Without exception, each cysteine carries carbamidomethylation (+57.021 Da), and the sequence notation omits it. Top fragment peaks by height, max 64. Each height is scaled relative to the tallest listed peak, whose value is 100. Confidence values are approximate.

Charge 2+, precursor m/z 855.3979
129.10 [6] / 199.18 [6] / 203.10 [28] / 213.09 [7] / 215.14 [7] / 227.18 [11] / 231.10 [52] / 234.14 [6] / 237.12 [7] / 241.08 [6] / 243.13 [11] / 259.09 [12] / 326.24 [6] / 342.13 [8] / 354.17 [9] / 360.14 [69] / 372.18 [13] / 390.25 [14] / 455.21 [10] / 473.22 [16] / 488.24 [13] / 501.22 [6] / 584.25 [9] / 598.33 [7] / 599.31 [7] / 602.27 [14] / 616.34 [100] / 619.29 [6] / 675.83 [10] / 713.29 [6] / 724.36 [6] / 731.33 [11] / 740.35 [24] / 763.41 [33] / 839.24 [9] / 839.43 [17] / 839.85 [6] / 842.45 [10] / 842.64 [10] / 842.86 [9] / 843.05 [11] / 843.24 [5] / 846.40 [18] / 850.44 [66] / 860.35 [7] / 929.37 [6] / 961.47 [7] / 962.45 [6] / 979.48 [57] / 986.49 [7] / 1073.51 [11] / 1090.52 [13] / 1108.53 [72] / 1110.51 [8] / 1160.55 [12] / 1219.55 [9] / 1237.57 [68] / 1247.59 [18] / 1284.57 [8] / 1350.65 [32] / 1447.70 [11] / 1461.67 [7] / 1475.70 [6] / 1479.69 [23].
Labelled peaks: {"129.10": "y1-H2O", "203.10": "a2", "213.09": "b2-H2O", "215.14": "int(EL-CO)", "231.10": "b2", "234.14": "y2", "241.08": "int(EE-H2O)", "243.13": "int(EL)", "259.09": "int(EE)", "342.13": "b3-H2O", "354.17": "int(EEL-H2O)", "360.14": "b3", "372.18": "int(EEL)", "390.25": "y3", "455.21": "b4-H2O", "473.22": "b4", "501.22": "int(EELE)", "584.25": "b5-H2O", "598.33": "y5-H2O", "599.31": "y5-NH3", "602.27": "b5", "616.34": "y5", "619.29": "y10++", "675.83": "y11++", "713.29": "b6-H2O", "740.35": "y12++", "763.41": "y6", "846.40": "p-H2O++", "850.44": "y7", "860.35": "b7", "929.37": "b8-H2O", "961.47": "y8-H2O", "962.45": "y8-NH3", "979.48": "y8", "1090.52": "y9-H2O", "1108.53": "y9", "1219.55": "y10-H2O", "1237.57": "y10", "1350.65": "y11", "1479.69": "y12"}
First choice: TEELEEESFPERSK
Reliability: very high
Chemical formula: C72H112N18O30; Monoisotopic mass: 1708.7792 Da; Mass error: +1.2 ppm; Protein match: Thyroid hormone receptor-associated protein 3 (THRAP3, Q9Y2W1); Location: 487-500; Residues the ladder does not order: T1-E2, P10-E11, S13-K14

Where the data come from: Material from Homo sapiens was analysed. Sample conditions: strain: U2OS; treatment: hydroxyurea; time: 24 h; extract: His10-SUMO-2 conjugate purification (denaturing). Peptides were produced with trypsin as the protease. Tandem mass spectra were obtained by HCD.